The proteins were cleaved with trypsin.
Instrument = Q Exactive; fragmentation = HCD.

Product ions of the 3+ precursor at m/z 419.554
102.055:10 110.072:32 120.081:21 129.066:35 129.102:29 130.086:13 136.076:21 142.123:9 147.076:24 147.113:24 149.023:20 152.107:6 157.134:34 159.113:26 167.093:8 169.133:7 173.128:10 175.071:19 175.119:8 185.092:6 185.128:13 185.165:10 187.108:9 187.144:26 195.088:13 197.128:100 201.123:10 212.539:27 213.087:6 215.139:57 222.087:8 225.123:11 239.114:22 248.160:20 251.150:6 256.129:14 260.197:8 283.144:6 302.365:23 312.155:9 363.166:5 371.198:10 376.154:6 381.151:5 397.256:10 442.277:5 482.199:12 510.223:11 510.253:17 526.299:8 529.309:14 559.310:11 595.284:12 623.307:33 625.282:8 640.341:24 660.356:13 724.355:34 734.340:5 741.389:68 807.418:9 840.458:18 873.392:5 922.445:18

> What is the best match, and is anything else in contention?
EISSVTNEHIK
Assignment confidence: confident
Other contenders: n/a

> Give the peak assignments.
a1+: 102.055
imm(H): 110.072
y1-H2O+: 129.102
y1-NH3+: 130.086
y1+: 147.113
a2+: 215.139
b2-H2O+: 225.123
y2+: 260.197
b3-H2O+: 312.155
y6++: 371.198
internal NEH: 381.151
y3+: 397.256
internal TNEH: 482.199
y4+: 526.299
y5+: 640.341
y6+: 741.389
y7+: 840.458

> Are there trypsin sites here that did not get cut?
Count: 0.